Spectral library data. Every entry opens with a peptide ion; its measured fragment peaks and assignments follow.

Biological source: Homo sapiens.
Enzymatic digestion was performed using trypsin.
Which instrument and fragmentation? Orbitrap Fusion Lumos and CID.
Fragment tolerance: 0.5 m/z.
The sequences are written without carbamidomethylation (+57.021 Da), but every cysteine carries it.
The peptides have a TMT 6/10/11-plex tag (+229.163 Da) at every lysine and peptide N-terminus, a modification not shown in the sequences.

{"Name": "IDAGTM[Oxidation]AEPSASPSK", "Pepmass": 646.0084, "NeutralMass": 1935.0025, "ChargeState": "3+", "peakList": [[1034.5, 999, "b8"], [451.8, 969, "y7++"], [560.4, 770, "y3"], [517.8, 448, "b8++"], [688.9, 447, "b12++"], [902.6, 330, "y7"], [442.8, 274, "y7-H2O++"], [636.5, 195, "b11-H2O++"], [679.9, 190, "b12-H2O++"], [453.2, 177, "b7++"], [408.8, 155], [884.6, 145, "y7-H2O"], [634.1, 134], [834.5, 122, "b6"], [1035.6, 117, "b8 isotope"], [343.2, 109, "b1"], [280.6, 93, "y3++"], [463.4, 83, "y2"], [376.3, 81, "y1"], [417.7, 81, "b6++"], [325.2, 77], [609.9, 75, "b10++"], [674.9, 75], [508.8, 75, "b8-H2O++"], [561.4, 68, "y3 isotope"], [600.7, 61], [905.5, 59, "b7"], [621.3, 54], [629.3, 51, "y4-H2O"], [1376.7, 50, "b12"], [238.1, 47], [485.9, 46], [718.5, 46, "y5"], [677.4, 46], [637.4, 46], [903.5, 45, "y7 isotope"], [618.7, 41], [566.4, 40, "b9++"], [430.3, 40, "a2"], [324.3, 40, "y4++"], [687.4, 38, "b5"], [665.6, 37], [516.4, 35, "y8++"], [559.7, 35], [542.9, 34, "y9-H2O++"], [613.5, 34], [627.5, 34], [574.2, 32], [805.5, 28, "y6"], [616.0, 27], [487.0, 26], [575.4, 26], [623.6, 26], [470.8, 25], [885.6, 24, "y7-H2O isotope"], [531.4, 24], [628.4, 24], [689.8, 24], [630.3, 24, "y4-H2O isotope"], [617.3, 24], [348.1, 23], [717.5, 23], [606.4, 23], [1077.6, 23]]}
Assignment confidence: almost certain, 99%

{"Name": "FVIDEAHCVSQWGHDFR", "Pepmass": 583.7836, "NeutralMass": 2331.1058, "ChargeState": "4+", "peakList": [[567.4, 999], [671.2, 971, "b15+++"], [322.2, 561, "y2"], [646.5, 370, "y10++"], [704.5, 314, "b4"], [537.7, 308], [631.4, 298, "y5"], [500.7, 288, "y12+++"], [833.5, 278, "b5"], [477.1, 274, "y11+++"], [904.5, 253, "b6"], [758.5, 251, "b11++"], [543.7, 226, "y13+++"], [574.3, 176, "y4"], [651.0, 164, "b9++"], [749.4, 162, "b11-H2O++"], [601.5, 147, "b8++"], [521.4, 145, "b7++"], [685.5, 135, "b10-H2O++"], [817.4, 134, "y6"], [880.2, 122, "b13++"], [632.6, 118], [694.6, 118, "b10++"], [714.9, 114, "y11++"], [287.7, 101, "y4++"], [922.6, 100], [815.6, 97], [568.1, 96], [476.3, 95, "b2"], [750.1, 93], [516.9, 85, "y8++"], [665.3, 80], [437.2, 80, "y3"], [566.2, 78, "y9++"], [905.5, 76, "b6 isotope"], [575.2, 69, "y4 isotope"], [507.3, 68], [834.4, 65, "b5 isotope"], [605.4, 62], [589.5, 61, "b3"], [705.5, 61, "b4 isotope"], [316.2, 60, "y5++"], [558.5, 58], [790.6, 56], [702.9, 55], [851.6, 52, "b12++"], [703.5, 52], [715.5, 50], [970.5, 50], [637.1, 49], [623.4, 46], [409.3, 45, "y6++"], [323.2, 39], [872.6, 37, "y14++"], [526.3, 37], [1032.5, 37, "y8"], [637.9, 36], [471.3, 36], [553.0, 35], [377.2, 33], [400.8, 33], [488.8, 32], [726.0, 32], [495.0, 31]]}
Assignment confidence: almost certain, 99%

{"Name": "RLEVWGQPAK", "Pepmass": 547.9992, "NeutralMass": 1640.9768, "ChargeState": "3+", "peakList": [[536.0, 999], [376.3, 997, "y1"], [542.4, 676, "precursor-H2O+++"], [539.2, 636], [717.4, 597], [447.3, 444, "y2"], [272.7, 430, "y3++"], [742.8, 424], [494.3, 414], [485.9, 360, "b6++"], [378.2, 344], [818.6, 343], [530.2, 335], [491.5, 320], [744.2, 310], [1098.7, 298, "b7"], [379.2, 290], [534.0, 260], [457.3, 254, "b5++"], [314.8, 232, "b3++"], [526.5, 215], [544.4, 214, "y3"], [527.6, 194], [729.5, 182, "y5"], [710.4, 176, "b4-NH3"], [682.1, 174], [718.5, 171], [482.9, 156], [443.4, 151], [970.6, 145, "b6"], [516.8, 141], [598.4, 136, "b8++"], [541.7, 134], [532.1, 133], [278.2, 131], [646.5, 128], [477.4, 125], [277.1, 119], [727.5, 117, "b4"], [633.9, 114, "b9++"], [364.1, 109], [531.4, 109], [819.5, 106], [494.9, 104], [628.4, 96, "b3"], [230.3, 93], [327.8, 89], [743.5, 89], [517.9, 87], [482.2, 87], [505.0, 83], [525.0, 83], [377.3, 82, "y1 isotope"], [533.0, 81], [683.0, 81], [386.3, 77, "b1"], [350.3, 77], [433.4, 76], [913.6, 76, "b5"], [618.5, 75], [599.9, 74], [504.1, 71], [524.1, 70], [535.2, 63]]}
Assignment confidence: almost certain, 99%

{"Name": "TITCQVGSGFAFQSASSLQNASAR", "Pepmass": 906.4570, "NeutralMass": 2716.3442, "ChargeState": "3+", "peakList": [[1193.9, 999, "y23++"], [933.6, 345, "y9"], [646.3, 225, "y6"], [1028.5, 211], [676.6, 196, "b11++"], [934.6, 195, "y9 isotope"], [857.8, 184, "b14++"], [1237.7, 184], [885.0, 177], [932.5, 161, "b6"], [858.5, 161], [848.7, 150], [518.3, 141, "y5"], [874.9, 138], [846.5, 136, "y8"], [647.3, 135], [884.2, 134], [847.5, 126], [333.2, 125, "y3"], [1158.5, 124], [937.6, 122], [895.2, 114], [1004.6, 114, "y10"], [1281.7, 108], [889.3, 107], [759.4, 107, "y7"], [1091.7, 106, "y11 or b19-H2O++"], [677.4, 104], [875.6, 93], [750.3, 91, "b12++"], [519.2, 88], [1229.0, 87], [1264.0, 87], [849.4, 82], [1092.6, 80], [1005.5, 79, "y10 isotope"], [833.5, 78, "b5"], [404.3, 78, "y4"], [936.8, 76], [1101.5, 73], [814.9, 72], [1352.8, 71], [1500.8, 71], [935.6, 68], [1353.7, 66], [1076.6, 65, "b8"], [750.9, 65], [876.9, 63], [893.5, 63], [641.1, 60], [495.5, 60], [883.2, 60], [1351.7, 59, "b11"], [1282.7, 59], [760.4, 58, "y7 isotope"], [1258.6, 57], [872.0, 54], [806.0, 53], [885.9, 53], [1194.7, 53], [648.4, 51], [971.7, 50], [1184.9, 48], [928.3, 46]]}
Assignment confidence: almost certain, 99%

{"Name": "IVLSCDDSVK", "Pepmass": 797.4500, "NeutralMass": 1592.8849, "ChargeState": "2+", "peakList": [[562.4, 999, "y3"], [1032.6, 921, "b7"], [1251.7, 830, "y9"], [1039.6, 521, "y7"], [1152.6, 472, "y8"], [442.4, 417, "b2"], [917.5, 410, "b6"], [677.4, 385, "y4"], [555.5, 375, "b3"], [343.3, 373, "b1"], [376.3, 320, "y1"], [1436.8, 274], [1435.8, 239], [765.5, 236], [1218.7, 235, "b9"], [1438.8, 207], [788.6, 202, "precursor-H2O++"], [1439.9, 169], [642.5, 166, "b4"], [952.5, 160, "y6"], [315.3, 155, "a1"], [1119.7, 132, "b8"], [1364.7, 132], [230.2, 131], [717.5, 119], [651.8, 117], [1437.7, 107], [753.1, 105], [774.4, 101, "y5-H2O"], [652.7, 98], [718.7, 92], [1200.6, 91, "b9-H2O"], [1087.5, 88], [596.1, 73], [1190.5, 71], [752.0, 70], [475.3, 70, "y2"], [779.5, 69], [544.1, 65], [1033.7, 61, "b7 isotope"], [1086.5, 61], [776.3, 60], [828.5, 56], [719.9, 55], [899.9, 49], [490.3, 48], [570.2, 47], [659.6, 46], [1236.8, 45], [780.8, 44], [1418.7, 43], [1040.6, 43, "y7 isotope"], [732.4, 41], [539.5, 41], [870.8, 41], [414.4, 39, "a2"], [935.6, 37, "y6-NH3"], [1153.6, 36, "y8 isotope"], [696.2, 36], [491.3, 36], [999.5, 35], [1252.9, 35, "y9 isotope"], [773.5, 35], [626.5, 35, "y9++"]]}
Assignment confidence: almost certain, 99%

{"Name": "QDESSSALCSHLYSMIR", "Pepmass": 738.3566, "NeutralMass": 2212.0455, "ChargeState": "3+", "peakList": [[707.0, 999], [706.1, 201], [669.4, 162, "y5"], [702.7, 101], [782.5, 99, "y6"], [716.7, 96, "b11++"], [773.3, 92, "b12++"], [670.4, 88, "y5 isotope"], [708.1, 88], [934.5, 81, "b7"], [783.5, 72], [1007.5, 70], [919.6, 69], [1167.6, 69], [1028.6, 68], [1006.5, 65, "y8"], [854.8, 62], [1020.5, 61], [1047.5, 57, "b8"], [460.4, 53], [920.5, 53], [870.5, 51], [584.0, 48], [506.3, 48, "y4"], [473.3, 48, "b2"], [845.5, 46], [935.5, 46, "b7 isotope"], [602.4, 42, "b3"], [414.5, 41], [1166.6, 41, "y9"], [1048.5, 40, "b8 isotope"], [643.6, 40], [726.7, 38], [954.9, 38], [928.7, 37, "y16++"], [1029.5, 35], [717.7, 34], [729.8, 31], [722.4, 31], [1295.7, 30], [963.9, 29], [889.3, 29], [676.5, 28], [475.4, 28], [719.6, 27, "y12++"], [1030.6, 27], [877.9, 27], [458.7, 27], [640.6, 26], [507.3, 26], [1294.6, 25, "b10"], [376.2, 25], [1208.6, 25], [1207.6, 25, "b9"], [871.5, 24], [693.4, 24], [929.5, 23], [459.3, 23], [863.5, 23, "b6"], [559.3, 22], [634.6, 22], [616.4, 22], [1276.6, 21, "b10-H2O"], [748.4, 21]]}
Assignment confidence: almost certain, 99%